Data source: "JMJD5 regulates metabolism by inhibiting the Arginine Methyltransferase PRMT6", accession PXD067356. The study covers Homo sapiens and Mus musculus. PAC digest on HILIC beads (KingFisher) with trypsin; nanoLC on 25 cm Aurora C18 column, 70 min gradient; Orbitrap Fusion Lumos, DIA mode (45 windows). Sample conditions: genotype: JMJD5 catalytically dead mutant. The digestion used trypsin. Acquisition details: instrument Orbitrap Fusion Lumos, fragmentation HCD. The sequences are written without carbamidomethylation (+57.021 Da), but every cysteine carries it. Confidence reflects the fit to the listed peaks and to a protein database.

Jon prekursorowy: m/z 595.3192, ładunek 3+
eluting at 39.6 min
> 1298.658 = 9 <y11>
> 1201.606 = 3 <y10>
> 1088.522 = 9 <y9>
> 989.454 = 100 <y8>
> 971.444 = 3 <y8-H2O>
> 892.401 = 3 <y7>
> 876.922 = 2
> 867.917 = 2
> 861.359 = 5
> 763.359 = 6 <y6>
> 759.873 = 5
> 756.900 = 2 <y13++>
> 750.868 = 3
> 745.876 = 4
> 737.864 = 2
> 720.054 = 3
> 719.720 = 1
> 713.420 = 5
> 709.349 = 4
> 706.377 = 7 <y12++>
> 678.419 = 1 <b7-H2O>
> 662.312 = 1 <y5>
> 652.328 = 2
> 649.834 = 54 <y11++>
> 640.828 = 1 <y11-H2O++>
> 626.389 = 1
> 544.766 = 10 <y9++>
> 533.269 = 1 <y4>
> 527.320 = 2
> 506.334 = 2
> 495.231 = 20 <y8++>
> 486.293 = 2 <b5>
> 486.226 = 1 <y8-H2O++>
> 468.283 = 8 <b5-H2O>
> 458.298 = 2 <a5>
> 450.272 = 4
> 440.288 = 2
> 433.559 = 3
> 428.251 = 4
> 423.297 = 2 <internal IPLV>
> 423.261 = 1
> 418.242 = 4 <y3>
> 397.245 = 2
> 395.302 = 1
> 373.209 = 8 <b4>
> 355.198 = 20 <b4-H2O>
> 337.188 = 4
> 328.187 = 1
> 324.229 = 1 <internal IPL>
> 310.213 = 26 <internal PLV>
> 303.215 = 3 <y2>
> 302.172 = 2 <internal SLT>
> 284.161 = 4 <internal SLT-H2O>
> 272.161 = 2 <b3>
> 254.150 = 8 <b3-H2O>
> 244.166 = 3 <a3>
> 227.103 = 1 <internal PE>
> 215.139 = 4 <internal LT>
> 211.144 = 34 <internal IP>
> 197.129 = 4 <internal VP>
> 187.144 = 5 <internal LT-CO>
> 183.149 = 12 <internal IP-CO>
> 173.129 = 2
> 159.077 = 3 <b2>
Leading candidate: ASLTIPLVPETEDDRK
Conf.: 0.99
Modifications: none; Matched intensity: 85%; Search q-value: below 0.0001; Protein: Probable splicing factor YJU2B (YJU2B, P13994); Protein's organism: Homo sapiens